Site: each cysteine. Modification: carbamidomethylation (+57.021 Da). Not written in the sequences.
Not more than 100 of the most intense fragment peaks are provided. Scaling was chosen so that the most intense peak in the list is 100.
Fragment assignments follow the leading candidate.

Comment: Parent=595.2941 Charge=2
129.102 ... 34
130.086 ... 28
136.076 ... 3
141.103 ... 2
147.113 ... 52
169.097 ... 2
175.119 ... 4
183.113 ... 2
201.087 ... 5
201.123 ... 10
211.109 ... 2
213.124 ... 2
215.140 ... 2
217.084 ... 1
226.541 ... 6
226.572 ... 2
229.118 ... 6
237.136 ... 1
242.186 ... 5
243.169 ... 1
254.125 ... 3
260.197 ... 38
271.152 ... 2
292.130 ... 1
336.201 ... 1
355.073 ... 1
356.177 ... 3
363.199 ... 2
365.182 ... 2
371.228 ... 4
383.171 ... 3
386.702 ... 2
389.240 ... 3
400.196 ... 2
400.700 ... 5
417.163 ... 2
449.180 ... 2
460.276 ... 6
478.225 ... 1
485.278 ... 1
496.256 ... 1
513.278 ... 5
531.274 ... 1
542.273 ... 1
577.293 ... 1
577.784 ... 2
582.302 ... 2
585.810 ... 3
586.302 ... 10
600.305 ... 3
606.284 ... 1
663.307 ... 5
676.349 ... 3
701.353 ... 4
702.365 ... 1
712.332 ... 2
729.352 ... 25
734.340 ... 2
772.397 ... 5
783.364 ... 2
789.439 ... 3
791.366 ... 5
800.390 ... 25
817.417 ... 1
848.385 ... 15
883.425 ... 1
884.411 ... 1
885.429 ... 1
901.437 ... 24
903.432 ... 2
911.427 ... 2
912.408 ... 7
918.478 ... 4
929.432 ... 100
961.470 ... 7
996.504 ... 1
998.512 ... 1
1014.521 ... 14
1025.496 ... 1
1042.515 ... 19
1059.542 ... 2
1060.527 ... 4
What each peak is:
y(1): 175.119
a(2): 201.123
b(2)-H2O: 211.109
b(2): 229.118
y(3): 363.199
y(4): 478.225
y(5): 606.284
y(6): 663.307
y(7): 734.340
y(8): 791.366
y(9): 848.385
y(10): 961.470
y(11)-H2O: 1042.515
y(11): 1060.527
Best candidate: EVLGGAGQDTSR
ID confidence: 0.90
Molecular formula: C47H80N16O20
Precursor mass error: +0.1 ppm
Share of listed intensity explained: 14%
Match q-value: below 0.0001
Precursor neutral mass: 1188.574 Da
Termini: one end was not made by the enzyme
Order not shown by the fragments: T10-S11

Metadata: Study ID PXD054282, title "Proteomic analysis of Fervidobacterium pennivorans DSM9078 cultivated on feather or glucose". The sample derives from Fervidobacterium pennivorans DSM 9078. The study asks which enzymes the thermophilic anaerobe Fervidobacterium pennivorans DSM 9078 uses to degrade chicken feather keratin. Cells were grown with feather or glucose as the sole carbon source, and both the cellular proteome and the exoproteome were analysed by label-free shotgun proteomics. Conditions of this sample: strain: DSM 9078; genome: CP003260. Protease for the digest: trypsin. Measured on Orbitrap Exploris 480.